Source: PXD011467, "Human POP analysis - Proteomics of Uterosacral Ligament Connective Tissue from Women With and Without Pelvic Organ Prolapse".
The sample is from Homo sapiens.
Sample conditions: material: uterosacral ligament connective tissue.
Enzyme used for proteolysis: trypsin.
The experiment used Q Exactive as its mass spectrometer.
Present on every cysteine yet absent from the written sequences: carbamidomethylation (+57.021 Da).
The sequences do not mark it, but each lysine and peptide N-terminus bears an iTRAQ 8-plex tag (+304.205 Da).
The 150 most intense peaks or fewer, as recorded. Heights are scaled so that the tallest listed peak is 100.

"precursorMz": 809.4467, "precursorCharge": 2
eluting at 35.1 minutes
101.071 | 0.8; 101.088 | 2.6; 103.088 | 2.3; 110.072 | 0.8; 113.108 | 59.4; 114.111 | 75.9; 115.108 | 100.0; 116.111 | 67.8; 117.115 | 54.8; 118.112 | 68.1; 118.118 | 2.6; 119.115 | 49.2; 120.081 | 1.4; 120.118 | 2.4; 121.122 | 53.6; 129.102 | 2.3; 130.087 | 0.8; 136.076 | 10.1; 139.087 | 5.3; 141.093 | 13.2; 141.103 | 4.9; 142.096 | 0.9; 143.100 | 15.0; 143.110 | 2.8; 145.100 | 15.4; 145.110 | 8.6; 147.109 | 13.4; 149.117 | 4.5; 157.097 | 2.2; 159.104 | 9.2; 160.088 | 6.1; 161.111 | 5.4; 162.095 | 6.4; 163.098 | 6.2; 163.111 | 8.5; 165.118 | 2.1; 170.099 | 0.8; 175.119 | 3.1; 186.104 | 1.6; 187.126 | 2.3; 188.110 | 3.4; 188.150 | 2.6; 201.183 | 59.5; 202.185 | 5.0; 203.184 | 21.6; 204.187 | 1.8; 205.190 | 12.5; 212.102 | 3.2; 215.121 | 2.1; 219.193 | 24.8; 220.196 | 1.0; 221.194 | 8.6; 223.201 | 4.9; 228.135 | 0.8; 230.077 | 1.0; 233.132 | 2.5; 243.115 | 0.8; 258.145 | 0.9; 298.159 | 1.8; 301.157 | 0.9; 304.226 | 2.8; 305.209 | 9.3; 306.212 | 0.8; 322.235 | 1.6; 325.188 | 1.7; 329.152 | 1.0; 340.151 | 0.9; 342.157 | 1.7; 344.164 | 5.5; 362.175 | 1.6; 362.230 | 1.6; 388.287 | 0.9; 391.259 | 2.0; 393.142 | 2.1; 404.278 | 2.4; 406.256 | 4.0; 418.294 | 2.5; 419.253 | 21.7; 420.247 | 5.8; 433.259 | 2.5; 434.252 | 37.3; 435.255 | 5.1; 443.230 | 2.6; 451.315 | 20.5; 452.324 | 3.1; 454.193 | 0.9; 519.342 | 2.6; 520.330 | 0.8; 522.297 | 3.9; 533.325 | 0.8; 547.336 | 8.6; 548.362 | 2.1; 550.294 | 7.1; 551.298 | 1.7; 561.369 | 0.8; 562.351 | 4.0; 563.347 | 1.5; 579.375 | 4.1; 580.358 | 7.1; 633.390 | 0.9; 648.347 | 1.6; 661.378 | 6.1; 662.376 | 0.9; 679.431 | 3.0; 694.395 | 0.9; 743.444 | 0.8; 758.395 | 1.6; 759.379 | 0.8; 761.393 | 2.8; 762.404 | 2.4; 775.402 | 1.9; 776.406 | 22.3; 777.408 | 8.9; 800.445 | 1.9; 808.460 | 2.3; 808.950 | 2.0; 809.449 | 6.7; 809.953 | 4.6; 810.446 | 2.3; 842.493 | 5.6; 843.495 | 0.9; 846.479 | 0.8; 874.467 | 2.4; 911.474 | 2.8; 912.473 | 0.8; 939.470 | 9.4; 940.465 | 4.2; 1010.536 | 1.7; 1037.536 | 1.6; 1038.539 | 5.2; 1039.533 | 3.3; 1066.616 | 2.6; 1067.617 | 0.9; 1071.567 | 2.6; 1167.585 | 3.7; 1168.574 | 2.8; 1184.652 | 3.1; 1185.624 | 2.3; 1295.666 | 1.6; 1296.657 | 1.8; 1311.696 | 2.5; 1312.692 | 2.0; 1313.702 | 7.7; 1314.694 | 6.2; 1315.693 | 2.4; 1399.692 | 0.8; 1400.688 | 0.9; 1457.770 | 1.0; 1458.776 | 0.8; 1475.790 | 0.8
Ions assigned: 451.32 is y1 +K, 580.36 is y2 +E, 679.43 is y3 +V, 842.49 is y4 +Y, 1071.57 is y6 +ND, 1184.65 is y7 +I, 434.25 is b1 +Q(deam), 547.34 is b2 +I, 661.38 is b3 +N, 776.41 is b4 +D, 939.47 is b5 +Y, 1038.54 is b6 +V, 1167.59 is b7 +E, 562.35 is y2-H2O, 758.40 is b4-H2O, 759.38 is b4-NH3, 406.26 is a1, 519.34 is a2, 633.39 is a3, 911.47 is a5, 800.45 is precursor-H2O^2, 809.45 is precursor^2, 393.14 is int(NDY), 136.08 is immonium Y, 305.21 is cleaved tag, 113.11 is tag reporter, 114.11 is tag reporter, 115.11 is tag reporter, 116.11 is tag reporter, 117.12 is tag reporter, 118.11 is tag reporter, 118.12 is tag reporter, 119.12 is tag reporter, 120.12 is tag reporter, 121.12 is tag reporter, 306.21 is cleaved tag M+1, 435.26 is b1 M+1, 662.38 is b3 M+1, 777.41 is b4 M+1, 809.95 is precursor^2 M+1, 843.50 is y4 M+1, 912.47 is a5 M+1, 940.47 is b5 M+1
Peptide candidates:
1. Q(deam)INDYVEK (prob. 0.99)
Mods: deamidation on Q1; Chemical formula: C58[13C]14H116N16[15N]2O23; Theoretical neutral mass: 1616.8871 Da; Precursor error: -5.1 ppm; Observed mass: 1616.879 Da; Stretches of unproven order: none